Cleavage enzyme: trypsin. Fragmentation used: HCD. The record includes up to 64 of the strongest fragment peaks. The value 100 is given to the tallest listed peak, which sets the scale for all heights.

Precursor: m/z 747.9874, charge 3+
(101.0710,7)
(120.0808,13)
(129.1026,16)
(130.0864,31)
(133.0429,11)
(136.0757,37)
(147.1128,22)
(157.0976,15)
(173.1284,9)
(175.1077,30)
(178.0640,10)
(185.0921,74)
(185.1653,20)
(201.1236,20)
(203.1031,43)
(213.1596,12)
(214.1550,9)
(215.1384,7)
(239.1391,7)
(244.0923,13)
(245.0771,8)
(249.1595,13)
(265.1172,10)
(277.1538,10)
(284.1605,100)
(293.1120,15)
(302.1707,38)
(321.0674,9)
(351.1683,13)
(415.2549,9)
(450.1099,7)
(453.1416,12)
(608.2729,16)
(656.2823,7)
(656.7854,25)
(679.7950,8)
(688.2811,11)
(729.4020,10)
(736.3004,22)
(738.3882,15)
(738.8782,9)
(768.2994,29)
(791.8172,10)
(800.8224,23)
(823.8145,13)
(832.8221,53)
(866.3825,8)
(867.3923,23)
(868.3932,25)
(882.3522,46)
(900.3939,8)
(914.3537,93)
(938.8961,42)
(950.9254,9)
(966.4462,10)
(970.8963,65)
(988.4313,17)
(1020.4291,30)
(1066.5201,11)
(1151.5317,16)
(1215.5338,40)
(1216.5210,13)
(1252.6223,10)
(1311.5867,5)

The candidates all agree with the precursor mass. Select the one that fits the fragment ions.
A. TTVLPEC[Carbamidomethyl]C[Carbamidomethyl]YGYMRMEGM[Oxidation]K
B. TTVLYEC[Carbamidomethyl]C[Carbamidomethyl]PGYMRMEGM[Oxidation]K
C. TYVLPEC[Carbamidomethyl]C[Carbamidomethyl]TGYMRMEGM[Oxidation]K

Final answer: B, TTVLYEC[Carbamidomethyl]C[Carbamidomethyl]PGYMRMEGM[Oxidation]K. Matches (b and y ions) = 8 for A, 14 for B and 3 for C.

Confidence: fairly high
Other candidates: TTVLYEC[Carbamidomethyl]C[Carbamidomethyl]PGYMRM[Oxidation]EGMK - very low
Identified fragments under the best match: 129.1026 y1-H2O, 130.0864 y1-NH3, 133.0429 immonium C(cam), 136.0757 immonium Y, 147.1128 y1, 173.1284 int TV-CO, 175.1077 a2, 185.0921 b2-H2O, 185.1653 int VL-CO, 201.1236 int TV, 203.1031 b2, 213.1596 int VL, 249.1595 int LY-CO, 265.1172 int YE-CO, 277.1538 int LY, 284.1605 b3-H2O, 293.1120 int YE, 302.1707 b3, 321.0674 int C[Carbamidomethyl]C[Carbamidomethyl], 351.1683 y3, 415.2549 b4, 450.1099 int EC[Carbamidomethyl]C[Carbamidomethyl], 453.1416 int YEC[Carbamidomethyl], 608.2729 y10++, 656.2823 y11-CH4SO++, 688.2811 y11++, 736.3004 y12-CH4SO++, 768.2994 y12++, 800.8224 y13-CH4SO++, 823.8145 y13-H2O++, 832.8221 y13++, 867.3923 b7, 868.3932 b7 13C, 882.3522 y14-CH4SO++, 914.3537 y14++, 938.8961 y15-CH4SO++, 970.8963 y15++, 988.4313 y16-CH4SO++, 1020.4291 y16++, 1151.5317 y10-CH4SO, 1215.5338 y10